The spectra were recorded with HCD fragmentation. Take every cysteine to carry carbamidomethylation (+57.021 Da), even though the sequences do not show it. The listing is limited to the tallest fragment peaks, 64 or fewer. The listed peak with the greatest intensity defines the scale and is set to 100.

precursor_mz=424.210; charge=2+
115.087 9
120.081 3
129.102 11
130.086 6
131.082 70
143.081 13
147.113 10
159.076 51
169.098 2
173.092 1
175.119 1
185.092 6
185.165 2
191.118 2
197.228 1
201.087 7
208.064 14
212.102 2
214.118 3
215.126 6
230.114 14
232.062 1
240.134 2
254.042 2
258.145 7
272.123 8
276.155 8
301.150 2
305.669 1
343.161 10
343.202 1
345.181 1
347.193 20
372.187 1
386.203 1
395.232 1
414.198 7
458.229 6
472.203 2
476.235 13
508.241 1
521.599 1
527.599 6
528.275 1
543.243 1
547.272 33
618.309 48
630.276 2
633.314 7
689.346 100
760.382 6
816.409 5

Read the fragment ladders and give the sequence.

Since the precursor at m/z 424.210 has charge 2+, its neutral mass is 846.405 Da.

The y ladder begins at 19.018 (water plus a proton) and is read from the C-terminus:
y1 147.113: +128.095 = K
y2 276.155: +129.042 = E
y3 347.193: +71.038 = A
y4 476.235: +129.042 = E
y5 547.272: +71.037 = A
y6 618.309: +71.037 = A
y7 689.346: +71.037 = A
y8 760.382: +71.036 = A
Gap from the last y ion to MH+: 87.03 = S

The b ions, taken from the N-terminus, build up from a proton (1.007):
b2 159.076: +158.069 = a gap that may be A + S, or G + T (this step gives no order)
b3 230.114: +71.038 = A
b4 301.150: +71.036 = A
b5 372.187: +71.037 = A

The matched peptide is SAAAAEAEK, calculated mass 846.408 Da.

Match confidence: 99%
Fragment annotation: 689.346 (y7), 131.082 (a2), 159.076 (b2), 618.309 (y6), 547.272 (y5), 347.193 (y3), 230.114 (b3), 476.235 (y4), 143.081 (int(AA)), 129.102 (y1-H2O), 147.113 (y1), 343.161 (int(AAAE)), 115.087 (int(AA-CO)), 272.123 (int(AAE)), 276.155 (y2), 201.087 (int(AE)), 258.145 (y2-H2O), 458.229 (y4-H2O), 130.086 (y1-NH3), 760.382 (y8), 214.118 (int(AAA)), 301.150 (b4), 212.102 (b3-H2O), 345.181 (y7^2+), 372.187 (b5), 173.092 (int(AE-CO))